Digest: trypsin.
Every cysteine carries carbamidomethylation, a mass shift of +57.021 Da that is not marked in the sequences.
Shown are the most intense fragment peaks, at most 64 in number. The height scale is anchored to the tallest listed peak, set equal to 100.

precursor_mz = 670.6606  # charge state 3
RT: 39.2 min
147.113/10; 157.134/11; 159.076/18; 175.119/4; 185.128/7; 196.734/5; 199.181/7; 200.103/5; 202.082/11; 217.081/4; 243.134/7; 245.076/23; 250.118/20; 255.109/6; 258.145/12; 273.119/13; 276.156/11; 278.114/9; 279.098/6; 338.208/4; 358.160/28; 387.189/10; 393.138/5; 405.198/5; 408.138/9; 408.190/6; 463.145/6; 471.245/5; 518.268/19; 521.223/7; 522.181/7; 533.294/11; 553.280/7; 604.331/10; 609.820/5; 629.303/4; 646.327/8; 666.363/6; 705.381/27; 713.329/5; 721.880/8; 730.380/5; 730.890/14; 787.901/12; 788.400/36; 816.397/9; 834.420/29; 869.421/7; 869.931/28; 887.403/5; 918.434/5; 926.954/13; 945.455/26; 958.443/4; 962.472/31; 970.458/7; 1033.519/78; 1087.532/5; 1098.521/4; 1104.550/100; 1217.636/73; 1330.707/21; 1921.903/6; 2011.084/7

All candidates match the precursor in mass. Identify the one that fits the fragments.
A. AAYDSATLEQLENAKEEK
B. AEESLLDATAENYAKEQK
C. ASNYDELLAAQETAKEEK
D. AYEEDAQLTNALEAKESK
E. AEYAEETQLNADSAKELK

ASNYDELLAAQETAKEEK, option C. Matched b and y ions stand at 6 for A, 1 for B, 17 for C, 2 for D and 3 for E.

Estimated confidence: high
Assignments: {"1104.55": "y10", "1033.52": "y9", "1217.64": "y11", "962.47": "y8", "834.42": "y7", "358.16": "DEL internal", "705.38": "y6", "945.46": "y8-NH3", "245.08": "DE internal", "1330.71": "y12", "250.12": "NY-CO internal", "159.08": "b2", "273.12": "b3", "258.15": "y2-H2O", "787.90": "y14++", "276.16": "y2", "202.08": "SN internal", "157.13": "LA-CO internal", "533.29": "y4", "604.33": "y5", "387.19": "y3-H2O", "147.11": "y1", "408.14": "YDE internal", "816.40": "y7-H2O", "278.11": "NY internal", "721.88": "y13-NH3++", "185.13": "LA internal", "869.42": "y15++", "243.13": "EL internal", "522.18": "NYDE internal", "521.22": "YDEL internal", "279.10": "YD internal", "1921.90": "y17-NH3", "255.11": "b3-H2O", "1087.53": "y10-NH3", "393.14": "NYD internal", "200.10": "AQ internal", "471.25": "DELL internal", "405.20": "y3", "730.38": "y13++", "217.08": "DE-CO internal"}